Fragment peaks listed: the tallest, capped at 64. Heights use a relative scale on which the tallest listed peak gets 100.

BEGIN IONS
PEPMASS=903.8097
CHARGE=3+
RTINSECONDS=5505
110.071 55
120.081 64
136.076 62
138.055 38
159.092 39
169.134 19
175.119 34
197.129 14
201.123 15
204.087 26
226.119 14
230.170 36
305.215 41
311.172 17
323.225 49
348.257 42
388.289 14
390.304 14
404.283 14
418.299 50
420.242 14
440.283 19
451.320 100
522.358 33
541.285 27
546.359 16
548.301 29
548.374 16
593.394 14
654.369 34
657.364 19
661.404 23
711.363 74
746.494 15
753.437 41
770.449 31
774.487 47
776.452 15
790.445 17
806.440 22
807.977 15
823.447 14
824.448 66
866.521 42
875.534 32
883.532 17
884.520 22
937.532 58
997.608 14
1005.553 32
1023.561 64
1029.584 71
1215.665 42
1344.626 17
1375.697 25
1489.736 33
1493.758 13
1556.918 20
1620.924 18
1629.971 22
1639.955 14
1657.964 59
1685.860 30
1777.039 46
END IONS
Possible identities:
  [+304.2071]-DQYLLSPVNC[+57.0215]WYLVLHQTR (prob. 0.99)
Formula: C118[13C]7H190N30[15N]2O33S
Theoretical neutral mass: 2708.4069 Da
Explained intensity: 42%
Cleavages seen: 15 of 18
Protein match: SLIT-ROBO Rho GTPase activating protein 3 (Srgap3, A0A8I6GHT9)
Protein's organism: Rattus norvegicus
Neutral mass: 2708.407 Da
Fragment annotation: 175.12: y1 +R | 541.29: y4 +HQT | 654.37: y5 +L | 753.44: y6 +V | 866.52: y7 +L | 1029.58: y8 +Y | 1215.67: y9 +W | 1375.70: y10 +C[+57.0215] | 1489.74: y11 +N | 1685.86: y13 +PV | 420.24: b1 +[+304.2071]-D | 548.30: b2 +Q | 711.36: b3 +Y | 824.45: b4 +L | 937.53: b5 +L | 806.44: b4-H2O | 311.17: internal PVN | 110.07: imm H | 136.08: imm Y | 159.09: imm W | 305.22: cleaved tag

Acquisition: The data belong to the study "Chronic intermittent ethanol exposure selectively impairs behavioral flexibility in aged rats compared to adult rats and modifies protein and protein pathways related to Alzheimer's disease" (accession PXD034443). The sample comes from Rattus norvegicus. Recorded for this sample: material: hippocampus; time: young adult (8 weeks old at start); tmt mix: ethanol gavage and water gavage rats; fraction: 16. Digested with trypsin. These spectra were measured on Q Exactive HF.